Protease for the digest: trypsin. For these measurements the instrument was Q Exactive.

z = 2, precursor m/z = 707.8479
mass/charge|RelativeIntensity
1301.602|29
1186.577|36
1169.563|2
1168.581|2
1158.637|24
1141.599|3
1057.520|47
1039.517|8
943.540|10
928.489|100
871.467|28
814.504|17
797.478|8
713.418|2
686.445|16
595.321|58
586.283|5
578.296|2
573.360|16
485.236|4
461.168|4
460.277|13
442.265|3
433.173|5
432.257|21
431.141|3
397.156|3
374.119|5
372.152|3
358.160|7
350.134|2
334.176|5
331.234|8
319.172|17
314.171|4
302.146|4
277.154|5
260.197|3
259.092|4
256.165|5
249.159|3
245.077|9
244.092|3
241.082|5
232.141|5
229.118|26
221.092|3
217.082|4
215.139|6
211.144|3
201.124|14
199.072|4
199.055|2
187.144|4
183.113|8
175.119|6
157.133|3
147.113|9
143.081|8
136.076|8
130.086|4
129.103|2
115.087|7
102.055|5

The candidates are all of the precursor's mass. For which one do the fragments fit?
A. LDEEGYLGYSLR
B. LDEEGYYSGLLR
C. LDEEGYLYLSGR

C, LDEEGYLYLSGR. Match counts for b and y ions: 9 for A, 8 for B and 11 for C.

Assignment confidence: 0.99
Explained peaks: 102.055 immonium E | 136.076 immonium Y | 175.119 y1 | 201.124 a2 | 217.082 int(DE-CO) | 221.092 int(GY) | 229.118 b2 | 232.141 y2 | 241.082 int(EE-H2O) | 245.077 int(DE) | 249.159 int(YL-CO) | 259.092 int(EE) | 277.154 int(YL) | 302.146 y3-NH3 | 319.172 y3 | 334.176 int(GYL) | 350.134 int(EGY) | 358.160 b3 | 374.119 int(DEE) | 431.141 int(DEEG) | 432.257 y4 | 578.296 y5-NH3 | 595.321 y5 | 871.467 y7 | 928.489 y8 | 1039.517 y9-H2O | 1186.577 y10 | 1301.602 y11
Probably mixed in: AALTNEQIIEAIK, 2+, precursor 707.40. Ions: 143.081 b2 | 147.113 y1 | 256.165 b3 | 260.197 y2 | 331.234 y3 | 460.277 y4 | 573.360 y5 | 686.445 y6 | 814.504 y7 | 943.540 y8 | 1158.637 y10